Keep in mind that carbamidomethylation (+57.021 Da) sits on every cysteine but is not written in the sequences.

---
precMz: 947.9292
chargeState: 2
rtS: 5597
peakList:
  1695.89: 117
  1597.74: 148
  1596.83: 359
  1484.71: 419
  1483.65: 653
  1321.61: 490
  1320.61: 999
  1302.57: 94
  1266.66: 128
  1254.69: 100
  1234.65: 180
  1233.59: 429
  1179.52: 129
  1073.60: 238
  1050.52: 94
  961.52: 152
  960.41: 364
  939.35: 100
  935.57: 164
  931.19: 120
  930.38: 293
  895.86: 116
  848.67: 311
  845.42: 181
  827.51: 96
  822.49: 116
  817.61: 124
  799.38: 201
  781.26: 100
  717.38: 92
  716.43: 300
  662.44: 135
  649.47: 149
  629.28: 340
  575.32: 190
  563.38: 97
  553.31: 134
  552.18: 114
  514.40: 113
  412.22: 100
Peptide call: AQVLYSCIDESN[Deamidated]GFYK
Estimated confidence: 95%
Other possibilities: none in contention
Modified residues: deamidation on N12 | Formula: C84H123N19O29S | Calculated monoisotopic mass: 1893.8455 Da | Explained intensity: 81% | Backbone bonds with an ion: 11 of 15 | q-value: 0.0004 | Protein match: Phosphoserine aminotransferase (serC, P80862) | Residues the ladder does not order: A1-Q2, G13-K16
Peak labels: 514.40 is y4, 629.28 is y5, 716.43 is y6, 845.42 is y7, 960.41 is y8, 1073.60 is y9, 1233.59 is y10, 1320.61 is y11, 1483.65 is y12, 1596.83 is y13, 1695.89 is y14, 848.67 is y14^2+, 412.22 is b4, 575.32 is b5, 662.44 is b6, 822.49 is b7, 935.57 is b8, 1050.52 is b9, 1179.52 is b10, 1266.66 is b11, 827.51 is y7-18, 1302.57 is y11-18, 717.38 is y6 isotope, 961.52 is y8 isotope, 1234.65 is y10 isotope, 1321.61 is y11 isotope, 1484.71 is y12 isotope, 1597.74 is y13 isotope

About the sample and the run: Origin (species): Bacillus subtilis subsp. subtilis str. 168. Sample conditions: strain: 168 trp+; material: cells; extract: trypsin digest; method: LTQ Orbitrap Elite, CID. Digest: trypsin. Fragmentation was carried out by CID. Fragment m/z values are accurate only to about 0.5.